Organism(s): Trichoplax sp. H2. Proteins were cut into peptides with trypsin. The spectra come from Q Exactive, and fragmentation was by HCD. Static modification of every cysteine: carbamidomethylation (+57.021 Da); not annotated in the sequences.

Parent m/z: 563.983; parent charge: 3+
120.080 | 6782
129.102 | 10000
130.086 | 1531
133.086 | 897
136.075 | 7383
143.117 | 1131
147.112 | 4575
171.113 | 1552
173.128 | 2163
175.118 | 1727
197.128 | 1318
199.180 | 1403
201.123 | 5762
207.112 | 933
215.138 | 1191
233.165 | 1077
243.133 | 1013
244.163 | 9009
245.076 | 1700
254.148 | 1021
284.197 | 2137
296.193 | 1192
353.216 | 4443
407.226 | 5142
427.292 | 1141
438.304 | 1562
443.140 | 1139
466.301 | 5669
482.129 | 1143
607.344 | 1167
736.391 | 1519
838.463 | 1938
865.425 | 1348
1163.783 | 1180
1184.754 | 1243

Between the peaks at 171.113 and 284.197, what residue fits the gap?
The gap comes to 113.084. The residue that fits is leucine or isoleucine (L/I), residue mass 113.084.

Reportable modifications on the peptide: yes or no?
None.

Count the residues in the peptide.
Peptide length = 15 residues.

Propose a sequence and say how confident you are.
LGILSILDEESIYPK
P(correct): 99%

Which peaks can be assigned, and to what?
129.102 y1-H2O, 130.086 y1-NH3, 136.075 Imm-Y, 143.117 a2, 147.112 y1, 171.113 b2, 173.128 int(LS-CO), 201.123 int(LS), 244.163 y2, 245.076 int(DE), 284.197 b3, 407.226 y3, 427.292 int(ILSI), 466.301 b5-H2O, 607.344 y5, 736.391 y6, 865.425 y7